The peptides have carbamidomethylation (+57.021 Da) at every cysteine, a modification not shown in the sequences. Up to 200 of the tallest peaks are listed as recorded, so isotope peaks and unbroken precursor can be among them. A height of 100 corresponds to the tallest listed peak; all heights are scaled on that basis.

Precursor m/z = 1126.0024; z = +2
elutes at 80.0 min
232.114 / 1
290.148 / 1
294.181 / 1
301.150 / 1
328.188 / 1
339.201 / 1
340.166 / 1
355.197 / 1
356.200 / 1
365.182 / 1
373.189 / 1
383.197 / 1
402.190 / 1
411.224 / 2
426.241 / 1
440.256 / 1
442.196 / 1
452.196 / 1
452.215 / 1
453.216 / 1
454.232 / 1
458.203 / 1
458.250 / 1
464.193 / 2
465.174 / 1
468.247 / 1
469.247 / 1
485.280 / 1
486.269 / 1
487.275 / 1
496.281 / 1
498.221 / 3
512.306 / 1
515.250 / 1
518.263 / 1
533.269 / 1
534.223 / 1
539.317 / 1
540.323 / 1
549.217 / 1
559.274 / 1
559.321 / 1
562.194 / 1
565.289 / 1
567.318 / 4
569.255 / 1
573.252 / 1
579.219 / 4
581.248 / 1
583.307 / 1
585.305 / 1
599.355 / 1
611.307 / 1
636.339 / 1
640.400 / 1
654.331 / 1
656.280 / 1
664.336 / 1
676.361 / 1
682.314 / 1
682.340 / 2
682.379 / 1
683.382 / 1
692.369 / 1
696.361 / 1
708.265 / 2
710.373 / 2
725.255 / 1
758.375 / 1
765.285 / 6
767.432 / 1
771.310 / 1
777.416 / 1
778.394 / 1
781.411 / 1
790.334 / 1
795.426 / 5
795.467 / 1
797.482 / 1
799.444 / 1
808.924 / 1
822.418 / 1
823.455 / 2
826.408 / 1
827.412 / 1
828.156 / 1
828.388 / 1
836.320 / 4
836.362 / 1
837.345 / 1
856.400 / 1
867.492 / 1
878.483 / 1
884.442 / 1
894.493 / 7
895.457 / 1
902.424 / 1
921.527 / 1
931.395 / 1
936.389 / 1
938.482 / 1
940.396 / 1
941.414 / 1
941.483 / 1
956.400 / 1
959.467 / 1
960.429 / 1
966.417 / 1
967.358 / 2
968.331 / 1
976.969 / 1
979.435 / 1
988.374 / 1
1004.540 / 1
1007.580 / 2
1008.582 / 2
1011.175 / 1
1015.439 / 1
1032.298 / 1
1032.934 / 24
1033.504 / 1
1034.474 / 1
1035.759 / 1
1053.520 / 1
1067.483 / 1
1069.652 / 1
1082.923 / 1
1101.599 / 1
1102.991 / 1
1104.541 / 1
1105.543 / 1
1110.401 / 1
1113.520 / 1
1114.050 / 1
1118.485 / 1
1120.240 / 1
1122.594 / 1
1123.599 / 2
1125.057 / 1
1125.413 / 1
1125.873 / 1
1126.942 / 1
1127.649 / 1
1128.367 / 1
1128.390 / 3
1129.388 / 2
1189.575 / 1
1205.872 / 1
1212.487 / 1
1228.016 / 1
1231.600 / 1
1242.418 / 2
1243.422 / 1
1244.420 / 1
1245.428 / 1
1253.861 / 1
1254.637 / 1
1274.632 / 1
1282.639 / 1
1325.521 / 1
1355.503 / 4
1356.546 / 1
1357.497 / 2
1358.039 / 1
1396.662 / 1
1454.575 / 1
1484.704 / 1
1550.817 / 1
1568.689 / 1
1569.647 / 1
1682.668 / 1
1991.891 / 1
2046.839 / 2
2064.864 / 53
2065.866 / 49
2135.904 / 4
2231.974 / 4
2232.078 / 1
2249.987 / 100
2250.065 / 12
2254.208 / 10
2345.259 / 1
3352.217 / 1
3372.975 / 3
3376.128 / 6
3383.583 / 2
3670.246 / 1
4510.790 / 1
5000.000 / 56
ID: IAPEGVDLVLDCM(+15.99)AGDDCER
Probability correct: 0.90
Formula: C90H147N25O36S3
Theoretical neutral mass: 2249.9603 Da
Precursor mass error: +13.3 ppm
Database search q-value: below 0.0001
Neutral mass: 2249.990 Da
Order not fixed by the main ion series: I1-E4, D11-C12, M13-D16, C18-R20
Assigned peaks:
* 464.193 = y3+
* 579.219 = y4+
* 1569.647 = y13+
* 411.224 = b4+
* 468.247 = b5+
* 567.318 = b6+
* 682.340 = b7+
* 795.426 = b8+
* 894.493 = b9+
* 1007.580 = b10+
* 1282.639 = b12+
* 562.194 = y4-NH3+
* 664.336 = b7-H2O+
* 777.416 = b8-H2O+
* 539.317 = a6+
* 767.432 = a8+
* 1254.637 = a12+
* 540.323 = a6+ 13C

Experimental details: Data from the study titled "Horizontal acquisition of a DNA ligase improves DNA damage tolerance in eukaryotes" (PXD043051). The sample was obtained from Adineta vaga. Proteolytic enzyme: trypsin. Instrument used: timsTOF Pro.